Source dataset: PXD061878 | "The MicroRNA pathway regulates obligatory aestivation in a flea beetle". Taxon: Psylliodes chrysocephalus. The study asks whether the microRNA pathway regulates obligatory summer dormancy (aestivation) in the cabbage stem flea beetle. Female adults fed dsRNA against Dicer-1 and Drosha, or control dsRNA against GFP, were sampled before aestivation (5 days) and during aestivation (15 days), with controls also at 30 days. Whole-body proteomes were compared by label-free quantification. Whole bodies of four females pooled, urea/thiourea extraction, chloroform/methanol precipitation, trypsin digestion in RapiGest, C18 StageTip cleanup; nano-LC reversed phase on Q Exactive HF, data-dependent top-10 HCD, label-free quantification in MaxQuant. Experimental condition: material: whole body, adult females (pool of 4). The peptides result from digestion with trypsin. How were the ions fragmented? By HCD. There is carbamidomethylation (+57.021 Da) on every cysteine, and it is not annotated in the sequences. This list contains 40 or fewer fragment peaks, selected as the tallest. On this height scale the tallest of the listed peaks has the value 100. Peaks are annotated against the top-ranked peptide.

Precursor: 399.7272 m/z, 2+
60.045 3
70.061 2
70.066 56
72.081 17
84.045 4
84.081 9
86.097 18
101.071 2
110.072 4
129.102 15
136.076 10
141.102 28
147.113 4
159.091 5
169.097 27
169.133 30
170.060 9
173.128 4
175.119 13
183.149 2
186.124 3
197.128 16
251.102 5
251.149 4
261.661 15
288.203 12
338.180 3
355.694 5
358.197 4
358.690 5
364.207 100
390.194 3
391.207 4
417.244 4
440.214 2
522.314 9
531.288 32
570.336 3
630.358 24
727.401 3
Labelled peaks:
- y1, 175.12
- y2, 288.20
- y3, 417.24
- y4, 531.29
- y5, 630.36
- y6++, 364.21
- b2, 169.10
- y6-NH3++, 355.69
- a2, 141.10
- PV-CO internal, 169.13
- PV internal, 197.13
- PVNE internal, 440.21
- immonium P, 70.07
- immonium V, 72.08
- immonium E-H2O, 84.05
- immonium L/I, 86.10
Possible identities:
#1 APVNELR (prob. 99%)
Modifications: none
Calculated monoisotopic mass: 797.4396 Da
Error: +0.4 ppm
Cleavages seen: 6 of 6
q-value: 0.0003
Source protein: Carboxylic ester hydrolase (PSYICH_LOCUS3171, A0A9P0CPX3)
Protein positions: 60-66
Measured neutral mass: 797.440 Da
Order taken from the database: none